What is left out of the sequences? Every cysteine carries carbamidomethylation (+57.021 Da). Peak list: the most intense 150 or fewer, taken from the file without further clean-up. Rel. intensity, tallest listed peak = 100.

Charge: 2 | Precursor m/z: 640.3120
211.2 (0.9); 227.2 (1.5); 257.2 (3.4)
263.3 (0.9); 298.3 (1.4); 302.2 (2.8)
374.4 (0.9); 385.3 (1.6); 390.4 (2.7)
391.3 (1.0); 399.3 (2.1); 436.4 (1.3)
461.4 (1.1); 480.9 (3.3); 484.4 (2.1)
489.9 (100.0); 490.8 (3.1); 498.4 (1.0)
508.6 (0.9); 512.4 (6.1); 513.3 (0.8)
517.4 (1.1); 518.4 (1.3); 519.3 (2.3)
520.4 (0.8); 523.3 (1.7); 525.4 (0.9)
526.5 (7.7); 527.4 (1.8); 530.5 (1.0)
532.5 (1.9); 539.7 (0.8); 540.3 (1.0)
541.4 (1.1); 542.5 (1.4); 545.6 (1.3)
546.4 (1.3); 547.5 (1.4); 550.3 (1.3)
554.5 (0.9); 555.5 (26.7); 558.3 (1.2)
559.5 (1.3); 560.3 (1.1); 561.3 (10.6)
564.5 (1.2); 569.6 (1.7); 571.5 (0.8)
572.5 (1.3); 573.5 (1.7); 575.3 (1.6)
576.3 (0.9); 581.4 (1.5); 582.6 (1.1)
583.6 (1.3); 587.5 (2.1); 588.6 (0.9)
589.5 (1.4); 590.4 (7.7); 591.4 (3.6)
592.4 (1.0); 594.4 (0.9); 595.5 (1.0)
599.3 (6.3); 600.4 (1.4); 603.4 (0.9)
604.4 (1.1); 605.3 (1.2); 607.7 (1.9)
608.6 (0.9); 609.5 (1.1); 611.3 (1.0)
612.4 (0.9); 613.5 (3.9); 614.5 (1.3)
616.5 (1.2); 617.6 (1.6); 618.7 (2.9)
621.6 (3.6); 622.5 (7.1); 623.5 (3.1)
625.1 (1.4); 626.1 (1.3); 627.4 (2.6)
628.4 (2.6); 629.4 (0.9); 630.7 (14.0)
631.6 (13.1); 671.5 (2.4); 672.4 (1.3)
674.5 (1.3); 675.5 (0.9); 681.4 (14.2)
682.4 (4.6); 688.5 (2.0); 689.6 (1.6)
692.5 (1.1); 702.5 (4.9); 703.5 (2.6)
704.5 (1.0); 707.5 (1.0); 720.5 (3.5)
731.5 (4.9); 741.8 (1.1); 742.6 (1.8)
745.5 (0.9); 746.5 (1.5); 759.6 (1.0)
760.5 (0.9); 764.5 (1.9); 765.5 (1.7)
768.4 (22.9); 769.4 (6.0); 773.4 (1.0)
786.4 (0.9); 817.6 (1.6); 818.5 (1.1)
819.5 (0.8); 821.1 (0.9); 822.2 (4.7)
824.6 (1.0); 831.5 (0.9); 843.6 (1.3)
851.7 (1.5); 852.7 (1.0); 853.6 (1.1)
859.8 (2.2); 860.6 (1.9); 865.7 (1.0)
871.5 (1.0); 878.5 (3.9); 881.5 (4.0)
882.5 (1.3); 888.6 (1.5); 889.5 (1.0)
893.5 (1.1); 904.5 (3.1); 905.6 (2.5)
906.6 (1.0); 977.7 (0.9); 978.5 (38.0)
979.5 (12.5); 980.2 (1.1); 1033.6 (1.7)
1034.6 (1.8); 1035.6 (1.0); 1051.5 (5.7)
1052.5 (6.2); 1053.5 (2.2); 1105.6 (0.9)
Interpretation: LGMPISPYMDR (very high)
Elemental formula: C56H90N14O16S2 | Theoretical neutral mass: 1278.6101 Da | Error: -0.5 ppm | Intensity explained: 48% | Bonds covered: 5 of 10 | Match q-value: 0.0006 | Measured neutral mass: 1278.609 Da
Marked peaks: 302.2 = b3, 399.3 = b4, 489.9 = y8++, 512.4 = b5, 513.3 = b5 M+1, 555.5 = y9++, 599.3 = b6, 600.4 = b6 M+1, 681.4 = y5, 682.4 = y5 M+1, 768.4 = y6, 769.4 = y6 M+1, 881.5 = y7, 882.5 = y7 M+1, 978.5 = y8, 979.5 = y8 M+1

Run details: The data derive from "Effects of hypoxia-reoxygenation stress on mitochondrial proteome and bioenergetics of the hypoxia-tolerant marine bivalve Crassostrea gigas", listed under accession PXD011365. Organism: Magallana gigas. Experimental condition: material: gill mitochondria; extract: phosphoprotein-enriched mitochondrial proteins. The protease here was trypsin. The fragment scans are low resolution (about ±0.5 m/z).